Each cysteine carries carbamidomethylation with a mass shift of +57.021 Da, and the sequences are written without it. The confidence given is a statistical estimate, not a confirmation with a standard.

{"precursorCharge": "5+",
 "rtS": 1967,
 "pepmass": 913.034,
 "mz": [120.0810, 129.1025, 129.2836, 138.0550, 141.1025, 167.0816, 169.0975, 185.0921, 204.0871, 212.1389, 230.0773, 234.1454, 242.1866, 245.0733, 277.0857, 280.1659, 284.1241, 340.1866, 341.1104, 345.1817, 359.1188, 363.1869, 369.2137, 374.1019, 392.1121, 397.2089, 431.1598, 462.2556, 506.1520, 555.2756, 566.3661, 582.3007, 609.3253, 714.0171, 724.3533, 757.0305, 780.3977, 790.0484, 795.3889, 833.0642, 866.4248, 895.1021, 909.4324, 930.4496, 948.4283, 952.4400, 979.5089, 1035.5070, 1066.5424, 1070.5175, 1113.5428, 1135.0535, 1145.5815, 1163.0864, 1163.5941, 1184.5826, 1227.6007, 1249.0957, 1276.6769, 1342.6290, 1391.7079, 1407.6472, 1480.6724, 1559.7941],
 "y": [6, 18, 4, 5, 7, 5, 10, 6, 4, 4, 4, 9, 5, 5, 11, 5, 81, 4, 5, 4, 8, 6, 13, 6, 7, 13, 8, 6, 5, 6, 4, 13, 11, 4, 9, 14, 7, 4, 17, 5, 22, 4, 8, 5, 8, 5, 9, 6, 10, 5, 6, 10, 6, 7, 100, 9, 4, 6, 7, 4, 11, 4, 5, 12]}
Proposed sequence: LKECCEKPLLEK(+43.01)SHCIAEVENDEM(+15.99)PADLPSLAADFVESK
Match confidence: low, 55%
Other candidates: (+43.01)-LKECCEKPLLEKSHCIAEVENDEM(+15.99)PADLPSLAADFVESK, very low, 15%; none of these, very low, 30%
The site of the modification is ambiguous.
Precursor neutral mass: 4560.134 Da
Explained peaks (best match):
120.08 → imm F
129.10 → y1-H2O
141.10 → internal-PA-CO
167.08 → internal-PS-H2O
169.10 → internal-PA
185.09 → internal-PS
230.08 → internal-ND
234.15 → y2
242.19 → b2
277.09 → internal-EM(+15.99)
284.12 → internal-PAD
341.11 → internal-END-H2O
359.12 → internal-END
363.19 → y3
369.21 → internal-PSLA
374.10 → internal-DEM(+15.99)-H2O
392.11 → internal-DEM(+15.99)
397.21 → internal-PADL
431.16 → internal-M(+15.99)PAD
462.26 → y4
506.15 → internal-NDEM(+15.99)
555.28 → internal-PSLAAD
582.30 → y11 2+
609.33 → y5
714.02 → b17 3+
724.35 → y6
757.03 → b18 3+
780.40 → y15 2+
790.05 → b19 3+
795.39 → y7
833.06 → b20 3+
866.42 → y8
909.43 → b22 3+
948.43 → b7
952.44 → b23 3+
979.51 → y9
1066.54 → y10
1070.52 → b17 2+
1145.58 → y11-H2O
1163.59 → y11
1184.58 → b19 2+
1249.10 → b20 2+
1276.68 → y12
1391.71 → y13
1559.79 → y15

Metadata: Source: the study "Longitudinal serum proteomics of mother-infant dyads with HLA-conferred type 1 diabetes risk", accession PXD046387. The sample is from Homo sapiens. Sample conditions: material: serum; clinical group: HLA-conferred type 1 diabetes risk. The digesting enzyme was trypsin. Mass spectrometer Q Exactive HF, fragmentation HCD.